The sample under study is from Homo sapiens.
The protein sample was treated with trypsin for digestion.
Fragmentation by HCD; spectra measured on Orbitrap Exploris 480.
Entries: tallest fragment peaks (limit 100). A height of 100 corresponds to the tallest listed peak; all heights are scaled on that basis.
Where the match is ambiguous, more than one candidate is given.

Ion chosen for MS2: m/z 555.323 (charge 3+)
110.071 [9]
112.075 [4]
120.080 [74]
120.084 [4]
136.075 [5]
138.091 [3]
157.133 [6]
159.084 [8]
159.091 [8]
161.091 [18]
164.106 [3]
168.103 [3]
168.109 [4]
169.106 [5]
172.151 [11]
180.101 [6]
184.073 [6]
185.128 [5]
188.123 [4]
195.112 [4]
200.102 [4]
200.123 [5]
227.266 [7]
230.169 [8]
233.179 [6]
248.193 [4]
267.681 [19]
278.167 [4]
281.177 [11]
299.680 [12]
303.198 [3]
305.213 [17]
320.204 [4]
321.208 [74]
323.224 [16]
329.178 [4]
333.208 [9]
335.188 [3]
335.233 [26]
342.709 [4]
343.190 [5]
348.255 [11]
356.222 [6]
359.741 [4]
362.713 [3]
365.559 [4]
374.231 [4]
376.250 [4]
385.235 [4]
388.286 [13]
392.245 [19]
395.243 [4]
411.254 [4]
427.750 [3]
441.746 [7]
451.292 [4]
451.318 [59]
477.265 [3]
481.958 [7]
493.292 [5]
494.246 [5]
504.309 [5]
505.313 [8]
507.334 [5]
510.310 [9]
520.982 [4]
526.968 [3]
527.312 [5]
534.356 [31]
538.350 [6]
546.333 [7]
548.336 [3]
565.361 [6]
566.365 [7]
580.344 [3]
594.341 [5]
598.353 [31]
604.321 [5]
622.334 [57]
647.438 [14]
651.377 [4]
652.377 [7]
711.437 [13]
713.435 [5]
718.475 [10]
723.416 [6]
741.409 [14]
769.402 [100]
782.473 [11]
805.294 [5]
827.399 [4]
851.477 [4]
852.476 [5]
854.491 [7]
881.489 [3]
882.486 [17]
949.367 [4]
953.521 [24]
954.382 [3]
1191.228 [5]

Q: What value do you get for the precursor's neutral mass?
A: 1662.947 Da; that is (m/z − 1.00728) times 3.

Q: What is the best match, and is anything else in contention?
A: (tmtpro)-STEFLALM(ox)K(tmtpro)
Certainty: 99%

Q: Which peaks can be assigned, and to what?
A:
F immonium: 120.080
internal LA-CO: 157.133
internal LA: 185.128
y2-CH4SO++: 267.681
y2++: 299.680
cleaved tag: 305.213
y3++: 356.222
b1: 392.245
y1: 451.318
b2: 493.292
y2-CH4SO: 534.356
y2-H2O: 580.344
a3: 594.341
y2: 598.353
b3-H2O: 604.321
b3: 622.334
y3-CH4SO: 647.438
y3: 711.437
y4-CH4SO: 718.475
a4: 741.409
b4: 769.402
y4: 782.473
a5: 854.491
b5: 882.486
b6: 953.521